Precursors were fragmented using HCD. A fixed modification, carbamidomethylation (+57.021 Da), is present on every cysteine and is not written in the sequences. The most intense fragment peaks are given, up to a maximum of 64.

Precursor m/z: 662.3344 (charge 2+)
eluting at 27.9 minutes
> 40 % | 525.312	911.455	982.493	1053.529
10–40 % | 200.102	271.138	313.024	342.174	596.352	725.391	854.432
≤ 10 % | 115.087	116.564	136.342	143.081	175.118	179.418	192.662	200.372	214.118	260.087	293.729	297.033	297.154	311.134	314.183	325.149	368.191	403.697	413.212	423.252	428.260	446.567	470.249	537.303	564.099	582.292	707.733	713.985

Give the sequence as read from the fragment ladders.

Converting the precursor at m/z 662.3344 (2+) to neutral mass gives 1322.654 Da.

We read the y series from the C-terminus, starting from water plus a proton (19.018):
y1 175.118: +156.100 = R
y? 428.260: +253.142 = a gap that fits P + R (order open)
y? 525.312: +97.052 = P
y? 596.352: +71.040 = A
y? 725.391: +129.039 = E
y? 854.432: +129.041 = E
y? 911.455: +57.023 = G
y? 982.493: +71.038 = A
y? 1053.529: +71.036 = A
End of the y ladder to MH+: 270.13 = a gap that fits N + R (order open)

The b-ion series, read from the N-terminus, with a start of 1.007 (one proton):
b2 143.081: +142.074 = a mass that would fit A + A
b3 271.138: +128.057 = Q
b4 342.174: +71.036 = A
b5 413.212: +71.038 = A

The steps fix {142.074}QAAGEEAP{253.142}R, where a mass stands for residues that they leave open.

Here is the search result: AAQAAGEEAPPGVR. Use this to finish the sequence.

AA weighs 142.074, for the gap of 142.074.
PGV weighs 253.143, for the gap of 253.142.
Whole peptide: calculated 1322.658 Da, measured 1322.654.

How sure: almost certain, 99%
Marked peaks:
| m/z | ion |
|---|---|
| 115.087 | a2 |
| 143.081 | b2 |
| 175.118 | y1 |
| 200.102 | int AQ |
| 271.138 | b3 |
| 314.183 | y3-NH3 |
| 325.149 | b4-NH3 |
| 342.174 | b4 |
| 413.212 | b5 |
| 428.260 | y4 |
| 525.312 | y5 |
| 582.292 | y12-H2O 2+ |
| 596.352 | y6 |
| 725.391 | y7 |
| 854.432 | y8 |
| 911.455 | y9 |
| 982.493 | y10 |
| 1053.529 | y11 |